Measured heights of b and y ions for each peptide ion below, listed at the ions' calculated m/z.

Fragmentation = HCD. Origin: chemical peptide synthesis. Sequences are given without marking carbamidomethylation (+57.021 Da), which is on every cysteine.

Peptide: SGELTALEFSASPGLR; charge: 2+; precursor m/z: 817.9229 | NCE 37
145.061 36 b2
175.119 35 y1
274.103 97 b3
288.203 2 y2
345.224 4 y3
387.187 13 b4
442.277 56 y4
488.235 8 b5
529.309 34 y5
559.272 12 b6
600.346 28 y6
672.356 3 b7
687.378 58 y7
834.447 100 y8
963.489 93 y9
1076.573 79 y10
1147.611 65 y11
1248.658 49 y12
1361.742 5 y13

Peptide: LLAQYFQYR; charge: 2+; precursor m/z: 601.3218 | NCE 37
175.119 17 y1
227.175 45 b2
298.213 5 b3
338.182 11 y2
466.241 10 y3
613.309 32 y4
776.373 59 y5
904.431 32 y6
975.468 100 y7
1088.552 13 y8

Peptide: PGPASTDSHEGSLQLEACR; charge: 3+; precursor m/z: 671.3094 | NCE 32
155.081 61 b2
175.119 20 y1
252.134 10 b3
323.171 17 b4
335.150 10 y2
406.187 46 y3
410.203 5 b5
425.688 12 b9²⁺
490.209 17 b10²⁺
518.720 12 b11²⁺
535.229 59 y4
562.236 20 b12²⁺
618.778 7 b13²⁺
626.278 12 b7
648.313 80 y5
650.309 24 y11²⁺
682.807 17 b14²⁺
693.825 39 y12²⁺
713.310 5 b8
739.350 5 b15²⁺
751.339 20 y13²⁺
776.372 63 y6
801.862 24 y14²⁺
839.389 5 b17²⁺
845.378 80 y15²⁺
850.369 5 b9
880.897 59 y16²⁺
889.456 34 y7
929.423 46 y17²⁺
957.934 100 y18²⁺
976.488 22 y8
1033.510 90 y9
1162.552 59 y10
1299.611 12 y11
1386.643 10 y12
1501.670 5 y13
1689.750 2 y15

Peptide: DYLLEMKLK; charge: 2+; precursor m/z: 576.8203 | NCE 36
147.113 11 y1
260.197 15 y2
279.098 100 b2
381.233 1 y6²⁺
388.292 20 y3
392.182 23 b3
437.775 1 y7²⁺
505.266 2 b4
519.332 29 y4
648.375 46 y5
761.459 68 y6
874.543 37 y7

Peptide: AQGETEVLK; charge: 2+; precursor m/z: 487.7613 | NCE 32
147.113 11 y1
200.103 32 b2
257.124 3 b3
260.197 15 y2
359.265 10 y3
452.243 1 y8²⁺
488.308 5 y4
589.356 14 y5
718.398 6 y6
775.420 100 y7

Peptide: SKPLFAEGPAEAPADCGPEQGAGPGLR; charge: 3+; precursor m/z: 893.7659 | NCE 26
175.119 21 y1
216.134 20 b2
288.203 4 y2
313.187 2 b3
345.224 4 y3
426.271 4 b4
442.277 30 y4
491.259 38 y10²⁺
499.299 70 y5
519.770 20 y11²⁺
564.290 5 b11²⁺
570.336 21 y6
573.340 6 b5
599.785 14 y12²⁺
627.357 100 y7
644.377 7 b6
657.299 6 y13²⁺
683.854 2 b14²⁺
741.344 100 y15²⁺
755.416 42 y8
773.419 16 b7
776.862 18 y16²⁺
830.441 14 b8
841.384 5 y17²⁺
884.458 12 y9
953.939 3 y20²⁺
962.941 3 b19²⁺
981.511 60 y10
998.531 15 b10
1026.970 4 b20²⁺
1038.533 67 y11
1127.573 27 b11
1198.610 80 b12
1232.582 2 y25²⁺
1313.590 28 y13
1366.700 9 b14
1384.627 11 y14
1481.680 34 y15
1552.717 4 y16
1641.758 4 b16
1681.760 2 y17
1698.779 5 b17

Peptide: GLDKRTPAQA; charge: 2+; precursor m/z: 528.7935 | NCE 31
171.113 52 b2
218.114 41 y2
286.140 17 b3
289.151 5 y3
336.195 9 b6²⁺
386.227 79 y7²⁺
420.240 24 b8²⁺
443.741 46 y8²⁺
484.270 100 b9²⁺
487.251 10 y5
500.283 11 y9²⁺
570.336 24 b5
643.352 48 y6
671.383 35 b6
768.436 7 b7
771.447 36 y7
839.473 93 b8
886.474 97 y8

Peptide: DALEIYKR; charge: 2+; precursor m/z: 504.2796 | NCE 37
175.119 43 y1
187.071 45 b2
290.184 5 y4²⁺
300.155 15 b3
303.214 10 y2
354.706 5 y5²⁺
411.248 11 y6²⁺
429.198 7 b4
446.766 3 y7²⁺
466.277 40 y3
579.361 77 y4
708.404 100 y5
821.488 34 y6

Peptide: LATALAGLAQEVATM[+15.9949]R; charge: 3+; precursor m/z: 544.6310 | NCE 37
175.119 33 y1
185.128 57 b2
212.105 6 y3²⁺
247.623 5 y4²⁺
286.176 28 b3
322.154 9 y2
357.213 20 b4
423.202 38 y3
470.297 14 b5
494.239 100 y4
541.334 6 b6
593.308 71 y5
598.356 31 b7
711.440 13 b8
722.350 55 y6
850.409 23 y7
921.446 15 y8
1091.551 6 y10